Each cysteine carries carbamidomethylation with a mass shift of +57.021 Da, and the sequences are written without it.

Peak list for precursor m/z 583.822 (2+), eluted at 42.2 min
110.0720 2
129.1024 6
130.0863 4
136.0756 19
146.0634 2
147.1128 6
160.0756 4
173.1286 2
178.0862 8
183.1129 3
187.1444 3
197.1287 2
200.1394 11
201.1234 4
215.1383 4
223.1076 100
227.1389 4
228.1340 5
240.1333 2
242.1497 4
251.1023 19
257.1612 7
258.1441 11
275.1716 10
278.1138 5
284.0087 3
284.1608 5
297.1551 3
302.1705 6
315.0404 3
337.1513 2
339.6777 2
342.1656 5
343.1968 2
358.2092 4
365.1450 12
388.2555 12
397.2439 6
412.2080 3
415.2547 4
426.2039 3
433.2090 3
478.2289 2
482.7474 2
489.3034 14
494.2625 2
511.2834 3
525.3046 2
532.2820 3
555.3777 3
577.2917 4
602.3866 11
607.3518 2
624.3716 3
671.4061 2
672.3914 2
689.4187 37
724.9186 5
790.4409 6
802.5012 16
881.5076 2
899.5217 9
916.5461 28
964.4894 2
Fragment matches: {"147.11": "y1 +K", "275.17": "y2 +Q", "388.26": "y3 +L", "489.30": "y4 +T", "602.39": "y5 +L", "689.42": "y6 +S", "802.50": "y7 +L", "916.55": "y8 +N", "251.10": "b2 +SY", "365.15": "b3 +N", "478.23": "b4 +L", "129.10": "y1-H2O", "130.09": "y1-NH3", "257.16": "y2-H2O", "258.14": "y2-NH3", "671.41": "y6-H2O", "672.39": "y6-NH3", "899.52": "y8-NH3", "223.11": "a2", "337.15": "a3", "173.13": "internal LS-CO", "183.11": "internal LS-H2O", "187.14": "internal LT-CO", "197.13": "internal LT-H2O", "200.14": "internal NL-CO", "201.12": "internal LS", "215.14": "internal LT", "228.13": "internal NL", "242.15": "internal LQ", "278.11": "internal YN", "284.16": "internal SLT-H2O", "302.17": "internal SLT", "343.20": "internal TLQ", "415.25": "internal LSLT", "136.08": "Imm-Y"}
Peptide: SYNLSLTLQK
Probability correct: 0.99
Elemental formula: C52H87N13O17
Monoisotopic mass: 1165.6343 Da
Backbone bonds with an ion: 8 of 9
Taxon: Homo sapiens
Precursor neutral mass: 1165.629 Da
Residues whose order the peaks leave open: S1-Y2

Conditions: The analysed material came from Homo sapiens. Frag. method: HCD.